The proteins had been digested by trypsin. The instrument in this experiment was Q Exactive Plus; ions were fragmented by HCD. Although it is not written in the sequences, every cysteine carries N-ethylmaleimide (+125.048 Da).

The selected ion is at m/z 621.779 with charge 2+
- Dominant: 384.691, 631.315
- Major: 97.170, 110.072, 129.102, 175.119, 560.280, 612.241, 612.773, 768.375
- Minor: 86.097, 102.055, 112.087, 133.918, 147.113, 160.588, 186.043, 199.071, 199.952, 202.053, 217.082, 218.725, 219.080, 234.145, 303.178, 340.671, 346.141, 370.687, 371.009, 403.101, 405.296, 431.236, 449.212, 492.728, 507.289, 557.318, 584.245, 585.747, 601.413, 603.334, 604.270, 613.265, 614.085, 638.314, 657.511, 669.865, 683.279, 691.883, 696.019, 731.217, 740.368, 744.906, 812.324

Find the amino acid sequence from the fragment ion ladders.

Precursor neutral mass is 1241.543 Da (m/z 621.779, charge state 2+).

The y series is read from the C-terminus and starts from water plus a proton (19.018):
y1 175.119: +156.101 = R
y2 303.178: +128.059 = Q
y3 431.236: +128.058 = Q
y4 560.280: +129.044 = E
y5 631.315: +71.035 = A
y6 768.375: +137.060 = H
From the last y ion to the intact peptide (MH+): 474.18 = a gap, not read here

For the b series, read from the N-terminus and start from a proton (1.007):
b 346.141: +345.134 = a gap, not read here
b 612.241: +266.100 = tentatively E + H, order unknown
b 683.279: +71.038 = A
b 812.324: +129.045 = E
Gap between the last b ion and the whole peptide (MH+, less water): 412.22 = a gap, not read here

Across the two ladders, b 346.141 to the complement of y 768.375: 129.04 = E

From these steps alone: {345.134}EHAEQQR.

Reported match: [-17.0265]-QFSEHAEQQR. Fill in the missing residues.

- [-17.0265]-QFS: calculated 345.132, observed 345.134
Total: 1241.543 Da calculated, 1241.543 Da from the precursor.

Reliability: 99%
Peak labels:
175.119 y1
303.178 y2
431.236 y3
560.280 y4
631.315 y5
768.375 y6
384.691 y6^2
449.212 y7^2
492.728 y8^2
346.141 b3
612.241 b5
683.279 b6
812.324 b7
584.245 a5
612.773 parent-H2O^2
613.265 parent-NH3^2
199.071 int SE-H2O
217.082 int SE
102.055 immonium E
110.072 immonium H
112.087 immonium R-NH3